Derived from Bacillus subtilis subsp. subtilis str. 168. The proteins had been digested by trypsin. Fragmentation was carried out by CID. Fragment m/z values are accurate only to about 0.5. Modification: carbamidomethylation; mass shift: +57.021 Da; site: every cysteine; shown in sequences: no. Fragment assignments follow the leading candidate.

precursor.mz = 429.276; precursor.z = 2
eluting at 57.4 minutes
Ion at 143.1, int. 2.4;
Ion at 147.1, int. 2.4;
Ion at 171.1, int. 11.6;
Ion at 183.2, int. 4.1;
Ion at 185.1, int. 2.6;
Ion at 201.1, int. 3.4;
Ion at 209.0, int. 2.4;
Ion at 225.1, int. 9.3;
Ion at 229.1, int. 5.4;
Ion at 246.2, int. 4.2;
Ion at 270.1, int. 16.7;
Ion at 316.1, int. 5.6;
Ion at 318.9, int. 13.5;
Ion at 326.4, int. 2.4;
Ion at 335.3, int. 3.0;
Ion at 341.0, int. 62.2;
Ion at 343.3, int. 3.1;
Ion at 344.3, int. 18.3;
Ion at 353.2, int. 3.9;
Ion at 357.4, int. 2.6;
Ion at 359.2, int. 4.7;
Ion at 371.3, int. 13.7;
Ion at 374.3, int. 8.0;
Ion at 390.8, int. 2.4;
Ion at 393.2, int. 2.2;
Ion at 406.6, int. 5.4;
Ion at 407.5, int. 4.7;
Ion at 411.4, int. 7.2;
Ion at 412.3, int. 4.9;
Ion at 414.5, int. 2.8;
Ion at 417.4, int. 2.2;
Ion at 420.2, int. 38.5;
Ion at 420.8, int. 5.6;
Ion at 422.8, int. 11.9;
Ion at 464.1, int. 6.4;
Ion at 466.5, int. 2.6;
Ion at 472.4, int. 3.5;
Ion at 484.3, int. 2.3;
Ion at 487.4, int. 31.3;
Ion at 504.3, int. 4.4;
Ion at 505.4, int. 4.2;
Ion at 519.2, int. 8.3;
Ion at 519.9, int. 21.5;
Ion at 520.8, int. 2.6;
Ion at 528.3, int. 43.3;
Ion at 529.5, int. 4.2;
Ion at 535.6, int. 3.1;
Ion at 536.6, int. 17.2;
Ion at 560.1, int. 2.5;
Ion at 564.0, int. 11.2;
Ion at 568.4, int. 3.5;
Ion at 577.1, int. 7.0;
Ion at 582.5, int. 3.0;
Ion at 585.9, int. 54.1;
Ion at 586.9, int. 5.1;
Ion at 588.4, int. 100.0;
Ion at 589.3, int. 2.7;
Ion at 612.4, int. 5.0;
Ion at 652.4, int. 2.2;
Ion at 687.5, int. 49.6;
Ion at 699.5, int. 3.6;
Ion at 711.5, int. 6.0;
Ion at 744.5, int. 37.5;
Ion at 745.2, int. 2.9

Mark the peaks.
m/z 147.1: y1+ +K
m/z 246.2: y2+ +V
m/z 374.3: y3+ +Q
m/z 487.4: y4+ +L
m/z 588.4: y5+ +T
m/z 687.5: y6+ +V
m/z 344.3: y6++
m/z 744.5: y7+ +G
m/z 171.1: b2+ +LG
m/z 270.1: b3+ +V
m/z 371.3: b4+ +T
m/z 484.3: b5+ +L
m/z 612.4: b6+ +Q
m/z 711.5: b7+ +V
m/z 353.2: b4-H2O+
m/z 143.1: a2+
m/z 343.3: a4+
m/z 420.2: parent-H2O++
m/z 589.3: y5+ iso1

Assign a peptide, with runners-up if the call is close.
LGVTLQVK, confident

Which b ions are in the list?
b2, b3, b4, b5, b6 and b7.